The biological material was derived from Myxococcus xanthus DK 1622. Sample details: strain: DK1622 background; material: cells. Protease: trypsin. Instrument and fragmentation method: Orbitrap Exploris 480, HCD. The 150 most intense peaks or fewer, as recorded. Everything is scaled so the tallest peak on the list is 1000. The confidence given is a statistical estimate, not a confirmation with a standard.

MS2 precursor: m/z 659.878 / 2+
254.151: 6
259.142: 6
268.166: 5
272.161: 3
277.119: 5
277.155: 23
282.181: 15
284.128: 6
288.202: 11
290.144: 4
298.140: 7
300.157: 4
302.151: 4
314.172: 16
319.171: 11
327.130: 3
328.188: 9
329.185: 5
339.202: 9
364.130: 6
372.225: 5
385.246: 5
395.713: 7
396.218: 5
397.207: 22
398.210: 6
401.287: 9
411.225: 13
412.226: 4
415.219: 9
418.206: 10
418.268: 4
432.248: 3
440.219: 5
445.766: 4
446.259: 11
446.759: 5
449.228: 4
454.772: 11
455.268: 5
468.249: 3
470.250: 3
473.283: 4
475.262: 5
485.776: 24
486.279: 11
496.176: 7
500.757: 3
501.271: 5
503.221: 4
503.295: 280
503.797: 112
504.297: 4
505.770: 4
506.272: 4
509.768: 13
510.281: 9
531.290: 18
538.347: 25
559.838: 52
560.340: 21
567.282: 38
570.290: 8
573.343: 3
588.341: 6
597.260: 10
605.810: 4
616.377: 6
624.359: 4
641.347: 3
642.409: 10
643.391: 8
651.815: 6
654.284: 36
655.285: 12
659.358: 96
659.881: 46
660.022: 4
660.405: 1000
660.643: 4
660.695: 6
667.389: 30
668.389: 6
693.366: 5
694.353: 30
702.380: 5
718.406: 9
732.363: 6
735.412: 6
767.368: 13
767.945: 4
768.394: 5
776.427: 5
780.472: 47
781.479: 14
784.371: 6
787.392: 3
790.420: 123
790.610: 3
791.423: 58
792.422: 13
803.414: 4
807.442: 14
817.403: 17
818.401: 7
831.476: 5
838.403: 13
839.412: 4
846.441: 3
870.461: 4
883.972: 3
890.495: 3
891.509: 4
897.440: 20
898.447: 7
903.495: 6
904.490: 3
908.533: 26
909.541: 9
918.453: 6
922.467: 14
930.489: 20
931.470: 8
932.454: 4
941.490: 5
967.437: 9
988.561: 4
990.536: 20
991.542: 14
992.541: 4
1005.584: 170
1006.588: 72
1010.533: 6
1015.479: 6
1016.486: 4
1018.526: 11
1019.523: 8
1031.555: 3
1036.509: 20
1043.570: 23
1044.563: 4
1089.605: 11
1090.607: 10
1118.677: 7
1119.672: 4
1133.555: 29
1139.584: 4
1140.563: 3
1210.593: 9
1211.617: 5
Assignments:
* 503.295 = y8++
* 1005.584 = y8
* 503.797 = y8++ 13C
* 1006.588 = y8 13C
* 559.838 = y9++
* 780.472 = y6
* 659.881 = p++
* 667.389 = y5
* 908.533 = y7
* 538.347 = y4
* 560.340 = y9++ 13C
* 314.172 = b3
* 781.479 = y6 13C
* 411.225 = b4
* 446.259 = y7-NH3++
* 454.772 = y7++
* 288.202 = y2
* 401.287 = y3
* 339.202 = int LPQ
* 909.541 = y7 13C
* 1118.677 = y9
* 668.389 = y5 13C
* 446.759 = y7-NH3++ 13C
* 445.766 = y7-H2O++
* 891.509 = y7-NH3
* 412.226 = b4 13C
* 988.561 = y8-NH3
* 624.359 = y10++
* 1119.672 = y9 13C
* 504.297 = y8++ 13C2
* 468.249 = int ELPQ
* 1031.555 = b9
Match: AELPQLEHIIR [secure, 99%]
Mods: none | Monoisotopic mass: 1317.7405 Da | Intensity explained: 31% | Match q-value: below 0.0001 | Species: Myxococcus xanthus | Measured neutral mass: 1317.741 Da | Residues the ladder does not order: I10-R11
Further peaks fit a co-eluting peptide: WPNDLYLQDR [z=2] - y2 290.144, y3 418.206, y4 531.290, y5 694.353, y6 807.442, y7 922.467, y8 1036.509, y9 1133.555